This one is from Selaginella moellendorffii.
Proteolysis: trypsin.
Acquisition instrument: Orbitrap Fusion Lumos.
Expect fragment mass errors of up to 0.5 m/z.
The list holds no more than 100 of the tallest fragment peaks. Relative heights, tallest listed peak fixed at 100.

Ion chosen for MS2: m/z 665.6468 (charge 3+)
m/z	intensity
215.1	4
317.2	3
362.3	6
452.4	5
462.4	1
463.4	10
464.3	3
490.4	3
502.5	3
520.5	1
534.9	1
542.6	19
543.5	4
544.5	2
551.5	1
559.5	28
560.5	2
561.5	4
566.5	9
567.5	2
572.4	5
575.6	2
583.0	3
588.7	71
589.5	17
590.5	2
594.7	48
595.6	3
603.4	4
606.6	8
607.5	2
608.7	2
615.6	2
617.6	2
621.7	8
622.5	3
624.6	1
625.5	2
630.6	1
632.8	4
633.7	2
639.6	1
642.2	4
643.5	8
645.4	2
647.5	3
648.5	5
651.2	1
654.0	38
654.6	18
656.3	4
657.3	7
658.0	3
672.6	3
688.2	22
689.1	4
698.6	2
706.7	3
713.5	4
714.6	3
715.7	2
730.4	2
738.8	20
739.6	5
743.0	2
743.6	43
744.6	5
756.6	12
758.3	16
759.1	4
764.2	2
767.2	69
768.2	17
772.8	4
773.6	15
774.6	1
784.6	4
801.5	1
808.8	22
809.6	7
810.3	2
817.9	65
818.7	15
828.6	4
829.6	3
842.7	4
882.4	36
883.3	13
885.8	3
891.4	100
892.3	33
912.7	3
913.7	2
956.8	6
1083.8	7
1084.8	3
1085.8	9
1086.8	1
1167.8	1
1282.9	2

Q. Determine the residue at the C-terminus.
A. R (arginine).

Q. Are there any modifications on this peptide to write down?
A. Negative.

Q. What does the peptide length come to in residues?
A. 18 residues in total.

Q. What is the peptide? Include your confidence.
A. DVFTGTYKPSADFNGGYR
Match confidence: 99%

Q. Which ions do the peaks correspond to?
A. 452.4 = y4, 566.5 = y5, 713.5 = y6, 542.6 = y10 2+, 606.6 = y11 2+, 688.2 = y12 2+, 738.8 = y13 2+, 767.2 = y14 2+, 817.9 = y15 2+, 891.4 = y16 2+, 594.7 = y16 3+, 215.1 = b2, 362.3 = b3, 463.4 = b4, 784.6 = b7, 758.3 = y14-H2O 2+ or y14-NH3 2+, 808.8 = y15-H2O 2+ or y15-NH3 2+, 464.3 = b4 M+1, 567.5 = y5 M+1

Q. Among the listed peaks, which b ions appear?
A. b2, b3, b4 and b7.